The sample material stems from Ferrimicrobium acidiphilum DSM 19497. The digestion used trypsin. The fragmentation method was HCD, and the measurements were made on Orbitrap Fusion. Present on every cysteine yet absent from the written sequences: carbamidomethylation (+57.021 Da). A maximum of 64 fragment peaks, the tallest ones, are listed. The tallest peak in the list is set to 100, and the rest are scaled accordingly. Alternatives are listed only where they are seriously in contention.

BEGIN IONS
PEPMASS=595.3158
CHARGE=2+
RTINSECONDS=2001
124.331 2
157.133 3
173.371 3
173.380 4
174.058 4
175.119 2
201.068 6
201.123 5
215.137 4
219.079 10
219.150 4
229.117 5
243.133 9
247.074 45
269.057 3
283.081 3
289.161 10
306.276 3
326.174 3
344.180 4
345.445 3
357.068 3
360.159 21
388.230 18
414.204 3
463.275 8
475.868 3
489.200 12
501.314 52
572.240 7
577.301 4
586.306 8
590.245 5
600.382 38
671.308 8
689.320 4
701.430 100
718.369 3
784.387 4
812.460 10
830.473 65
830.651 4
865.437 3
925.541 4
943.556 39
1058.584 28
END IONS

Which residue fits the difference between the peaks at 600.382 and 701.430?
The difference is 101.048, which corresponds to threonine (T), residue mass 101.048.

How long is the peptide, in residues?
It has 10 residues.

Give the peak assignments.
m/z 175.119: y1 +R
m/z 289.161: y2 +N
m/z 388.230: y3 +V
m/z 501.314: y4 +I
m/z 600.382: y5 +V
m/z 701.430: y6 +T
m/z 830.473: y7 +E
m/z 943.556: y8 +L
m/z 1058.584: y9 +D
m/z 247.074: b2 +MD
m/z 360.159: b3 +L
m/z 489.200: b4 +E
m/z 590.245: b5 +T
m/z 689.320: b6 +V
m/z 812.460: y7-H2O
m/z 925.541: y8-H2O
m/z 463.275: y8-H2O++
m/z 572.240: b5-H2O
m/z 671.308: b6-H2O
m/z 784.387: b7-H2O
m/z 219.079: a2
m/z 586.306: precursor-H2O++
m/z 201.123: internal TV
m/z 215.137: internal LE-CO
m/z 229.117: internal DL
m/z 243.133: internal LE
m/z 344.180: internal LET

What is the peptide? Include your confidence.
  MDLETVIVNR 0.99

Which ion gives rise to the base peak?
The signal at m/z 701.430 corresponds to y6, namely the last 6 residues (TVIVNR), charge 1+.

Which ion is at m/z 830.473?
m/z 830.473 is y7: the last 7 residues (ETVIVNR), charge 1+.

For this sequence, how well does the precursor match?
The calculated m/z is 595.3159, so the error is -0.2 ppm.

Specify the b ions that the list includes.
b2, b3, b4, b5 and b6.